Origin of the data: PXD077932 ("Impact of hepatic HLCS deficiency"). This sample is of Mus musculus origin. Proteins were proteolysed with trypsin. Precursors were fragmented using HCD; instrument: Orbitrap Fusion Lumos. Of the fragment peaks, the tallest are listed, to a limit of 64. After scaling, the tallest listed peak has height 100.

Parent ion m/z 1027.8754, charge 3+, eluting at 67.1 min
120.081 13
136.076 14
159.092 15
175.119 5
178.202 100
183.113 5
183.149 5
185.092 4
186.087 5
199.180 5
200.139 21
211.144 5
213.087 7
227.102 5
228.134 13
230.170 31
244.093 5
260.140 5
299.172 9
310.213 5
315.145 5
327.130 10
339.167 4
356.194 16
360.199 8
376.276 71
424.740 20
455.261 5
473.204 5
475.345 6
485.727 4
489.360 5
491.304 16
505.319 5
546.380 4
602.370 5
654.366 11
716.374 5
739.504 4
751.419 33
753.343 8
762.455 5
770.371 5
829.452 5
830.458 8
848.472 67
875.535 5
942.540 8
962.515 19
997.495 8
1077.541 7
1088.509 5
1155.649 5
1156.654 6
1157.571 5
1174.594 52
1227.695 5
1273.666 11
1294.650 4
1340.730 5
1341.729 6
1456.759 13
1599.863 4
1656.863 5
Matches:
#1 NIQVDEANLLTWQGLIVPDNPPYDK(+229.16): very high
Molecular formula: C137[13C]4H218N33[15N]O43 | Precursor error: +0.7 ppm | Matched intensity: 65% | Backbone bonds with an ion: 14 of 24 | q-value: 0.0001 | From protein: Ubiquitin-conjugating enzyme E2 L3 (Ube2l3, P68037) | Residues: 24-48 | Protein's organism: Mus musculus | Observed mass: 3080.604 Da
Annotated peaks: 136.076 Imm-Y, 159.092 Imm-W, 185.092 int. PD-28, 186.087 int. AN, 200.139 a2, 213.087 int. PD, 228.134 b2, 230.170 whole tag, 299.172 int. ANL, 310.213 int. IVP, 315.145 int. WQ, 327.130 int. PDN, 339.167 b3-17, 356.194 b3, 376.276 y1, 424.740 y5^2+, 455.261 b4, 473.204 int. PPYD, 491.304 y2, 654.366 y3, 751.419 y4, 753.343 b7-17, 770.371 b7, 830.458 y5-18, 848.472 y5, 962.515 y6, 997.495 b9, 1077.541 y7, 1157.571 y8-17, 1174.594 y8, 1273.666 y9